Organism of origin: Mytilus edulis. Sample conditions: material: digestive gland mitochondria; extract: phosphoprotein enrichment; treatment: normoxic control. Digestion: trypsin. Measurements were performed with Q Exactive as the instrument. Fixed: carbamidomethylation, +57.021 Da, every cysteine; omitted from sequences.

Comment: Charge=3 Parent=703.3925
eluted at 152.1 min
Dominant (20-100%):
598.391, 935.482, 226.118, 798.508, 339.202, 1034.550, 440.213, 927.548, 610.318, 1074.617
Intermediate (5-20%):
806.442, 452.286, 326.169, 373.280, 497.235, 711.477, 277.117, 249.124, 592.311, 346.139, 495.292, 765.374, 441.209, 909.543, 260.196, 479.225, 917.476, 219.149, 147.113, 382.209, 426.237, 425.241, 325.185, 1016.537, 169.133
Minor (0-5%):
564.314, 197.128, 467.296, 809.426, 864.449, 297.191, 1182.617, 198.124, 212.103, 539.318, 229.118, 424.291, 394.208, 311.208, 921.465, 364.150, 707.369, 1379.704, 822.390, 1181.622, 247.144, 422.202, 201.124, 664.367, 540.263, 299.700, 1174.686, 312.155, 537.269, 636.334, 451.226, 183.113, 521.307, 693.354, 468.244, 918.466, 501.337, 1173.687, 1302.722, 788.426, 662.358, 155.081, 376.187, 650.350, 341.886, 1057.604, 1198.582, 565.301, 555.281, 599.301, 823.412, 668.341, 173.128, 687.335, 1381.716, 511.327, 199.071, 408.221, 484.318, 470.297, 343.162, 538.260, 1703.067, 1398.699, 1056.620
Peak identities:
* 147.113 = y1
* 155.081 = int(GP)
* 169.133 = int(PV-CO)
* 173.128 = int(SL-CO)
* 183.113 = int(SL-H2O)
* 197.128 = int(PV)
* 198.124 = int(PQ-CO)
* 201.124 = int(SL)
* 212.103 = int(GPG)
* 219.149 = int(VF-CO)
* 226.118 = int(PQ)
* 229.118 = int(LD)
* 247.144 = int(VF)
* 249.124 = int(FE-CO)
* 260.196 = y2
* 277.117 = int(FE)
* 297.191 = a4
* 299.700 = y5^2
* 312.155 = int(DPV)
* 325.185 = b4
* 326.169 = int(LDP)
* 339.202 = int(LPQ)
* 343.162 = int(GGLD)
* 346.139 = int(FES-H2O)
* 364.150 = int(FES)
* 373.280 = y3
* 376.187 = int(EVF)
* 382.209 = b5
* 425.241 = int(LDPV)
* 426.237 = int(SLPQ)
* 440.213 = int(PGGLD)
* 452.286 = int(LPQI)
* 467.296 = a6
* 495.292 = b6
* 501.337 = y4
* 537.269 = int(PGGLDP)
* 592.311 = b7-H2O
* 598.391 = y5
* 610.318 = b7
* 707.369 = b8
* 711.477 = y6
* 788.426 = b9-H2O
* 798.508 = y7
* 806.442 = b9
* 909.543 = y8-H2O
* 917.476 = b10-H2O
* 927.548 = y8
* 935.482 = b10
* 1016.537 = b11-H2O
* 1034.550 = b11
* 1074.617 = y9
* 1173.687 = y10
* 1181.622 = b12
* 1182.617 = b12 iso1
* 1302.722 = y11
Likeliest peptide: LGPGGLDPVEVFESLPQILK
P(correct): 99%
Chemical formula: C98H158N22O29 | Calculated mass: 2107.1565 Da | Mass error: -0.4 ppm | Explained intensity: 83% | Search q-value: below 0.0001